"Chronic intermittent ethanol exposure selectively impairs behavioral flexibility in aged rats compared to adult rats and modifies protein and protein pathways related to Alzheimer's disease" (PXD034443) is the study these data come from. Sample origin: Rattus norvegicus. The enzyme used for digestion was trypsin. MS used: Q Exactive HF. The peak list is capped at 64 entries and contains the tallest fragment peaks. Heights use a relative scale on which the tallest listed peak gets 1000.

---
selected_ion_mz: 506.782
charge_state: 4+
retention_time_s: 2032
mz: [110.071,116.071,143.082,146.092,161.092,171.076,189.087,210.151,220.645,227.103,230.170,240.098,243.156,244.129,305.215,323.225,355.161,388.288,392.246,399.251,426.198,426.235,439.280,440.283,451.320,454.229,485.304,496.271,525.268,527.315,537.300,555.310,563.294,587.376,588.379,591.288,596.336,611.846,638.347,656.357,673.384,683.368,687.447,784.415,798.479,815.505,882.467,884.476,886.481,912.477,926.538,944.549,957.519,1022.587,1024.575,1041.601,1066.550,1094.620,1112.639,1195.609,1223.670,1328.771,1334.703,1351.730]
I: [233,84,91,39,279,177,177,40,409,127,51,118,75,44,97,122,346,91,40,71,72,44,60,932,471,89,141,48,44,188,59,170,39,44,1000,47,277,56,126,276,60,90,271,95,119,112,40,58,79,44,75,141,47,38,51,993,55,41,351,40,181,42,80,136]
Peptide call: (+304.21)-TSYQQAPEQVHK(+304.21)
How sure: 0.99
PTMs: a TMTpro tag on the N-terminus and a TMTpro tag on K12; Monoisotopic mass: 2023.0984 Da; Taxon: Rattus norvegicus; Order taken from the database: T1-Y3
Fragment assignments: imm H (110.071), internal PE (227.103), tag ion (305.215), internal PEQ (355.161), internal QAPE (426.198), y1 (451.320), internal PEQV (454.229), y2 (588.379), internal PEQVH (591.288), y8-H2O(2+) (611.846), b3-H2O (638.347), b3 (656.357), y3 (687.447), b4 (784.415), y4-NH3 (798.479), y4 (815.505), a5 (884.476), b5 (912.477), y5-H2O (926.538), y5 (944.549), y6-NH3 (1024.575), y6 (1041.601), y7-H2O (1094.620), y7 (1112.639), y8-NH3 (1223.670), y9-NH3 (1351.730)